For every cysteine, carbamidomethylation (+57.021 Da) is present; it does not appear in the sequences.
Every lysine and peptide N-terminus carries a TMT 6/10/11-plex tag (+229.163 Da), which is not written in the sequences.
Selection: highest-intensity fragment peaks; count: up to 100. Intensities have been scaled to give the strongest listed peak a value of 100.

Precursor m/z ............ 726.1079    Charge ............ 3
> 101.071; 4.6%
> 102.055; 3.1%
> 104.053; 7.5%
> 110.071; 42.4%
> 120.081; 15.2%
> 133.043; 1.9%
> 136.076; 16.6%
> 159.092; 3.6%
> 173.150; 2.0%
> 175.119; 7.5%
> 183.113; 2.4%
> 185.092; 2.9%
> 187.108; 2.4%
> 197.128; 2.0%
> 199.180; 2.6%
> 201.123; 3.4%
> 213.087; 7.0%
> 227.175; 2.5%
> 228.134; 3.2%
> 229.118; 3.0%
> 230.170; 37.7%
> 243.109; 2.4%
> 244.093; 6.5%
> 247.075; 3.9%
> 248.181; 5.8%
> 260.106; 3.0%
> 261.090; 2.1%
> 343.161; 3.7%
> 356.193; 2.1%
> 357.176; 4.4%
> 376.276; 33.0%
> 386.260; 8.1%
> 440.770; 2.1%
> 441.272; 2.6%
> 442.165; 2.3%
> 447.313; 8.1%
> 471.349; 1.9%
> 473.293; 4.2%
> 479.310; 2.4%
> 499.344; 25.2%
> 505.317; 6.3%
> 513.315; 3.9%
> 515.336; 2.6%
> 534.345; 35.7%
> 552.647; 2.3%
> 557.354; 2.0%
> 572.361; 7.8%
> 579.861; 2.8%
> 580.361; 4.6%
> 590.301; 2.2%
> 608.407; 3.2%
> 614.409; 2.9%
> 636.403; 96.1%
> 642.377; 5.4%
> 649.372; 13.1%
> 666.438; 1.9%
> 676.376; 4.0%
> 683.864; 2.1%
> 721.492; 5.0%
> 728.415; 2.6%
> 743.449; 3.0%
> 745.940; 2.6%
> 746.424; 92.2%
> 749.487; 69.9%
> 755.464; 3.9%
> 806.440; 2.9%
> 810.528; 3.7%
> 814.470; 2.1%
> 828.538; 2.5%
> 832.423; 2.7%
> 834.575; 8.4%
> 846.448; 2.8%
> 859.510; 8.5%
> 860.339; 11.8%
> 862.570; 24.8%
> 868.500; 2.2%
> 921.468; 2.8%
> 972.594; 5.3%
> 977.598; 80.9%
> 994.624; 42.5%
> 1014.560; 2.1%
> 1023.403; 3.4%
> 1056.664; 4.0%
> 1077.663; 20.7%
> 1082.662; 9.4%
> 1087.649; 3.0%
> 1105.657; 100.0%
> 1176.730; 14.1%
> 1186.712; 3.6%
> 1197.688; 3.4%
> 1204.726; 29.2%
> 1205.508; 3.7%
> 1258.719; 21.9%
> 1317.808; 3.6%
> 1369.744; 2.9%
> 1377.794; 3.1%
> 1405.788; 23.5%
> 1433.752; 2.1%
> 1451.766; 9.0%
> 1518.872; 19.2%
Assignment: GVIHLIDQVLIPDSAK - 99%
Molecular formula: C94[13C]8H172N22[15N]2O27
Share of listed intensity explained: 71%
Backbone bonds with an ion: 14 of 15
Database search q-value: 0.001
From protein: Periostin (POSTN, Q15063)
Location: 356-371
Measured neutral mass: 2175.302 Da
Peptide ends: one end was not made by the enzyme
Order taken from the database: G1-V2
Explained peaks: 101.07 imm. Q; 110.07 imm. H; 185.09 internal-PD-CO; 199.18 internal-LI-CO; 201.12 internal-ID-CO; 213.09 internal-PD; 227.18 internal-LI; 228.13 internal-QV; 229.12 internal-ID; 230.17 intact tag; 244.09 internal-DQ; 343.16 internal-DQV; 357.18 internal-IDQ; 376.28 y1; 386.26 b2; 447.31 y2; 471.35 a3; 499.34 b3; 534.35 y3; 608.41 a4; 636.40 b4; 649.37 y4; 721.49 a5; 728.42 y5-H2O; 746.42 y5; 749.49 b5; 755.46 b12-H2O²⁺; 834.58 a6; 859.51 y6; 862.57 b6; 972.59 y7; 977.60 b7; 1077.66 a8; 1087.65 b8-H2O; 1105.66 b8; 1176.73 a9; 1186.71 b9-H2O; 1204.73 b9; 1317.81 b10

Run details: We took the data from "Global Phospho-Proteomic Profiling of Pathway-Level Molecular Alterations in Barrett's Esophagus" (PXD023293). The material is from Homo sapiens. Sample details: material: esophageal biopsy; multiplexed: Barrett's esophagus, paired adjacent normal and non-Barrett's control biopsies. The enzyme used for digestion was trypsin. Source instrument: Q Exactive HF-X. Note that fragments of known charge are reported as if singly charged.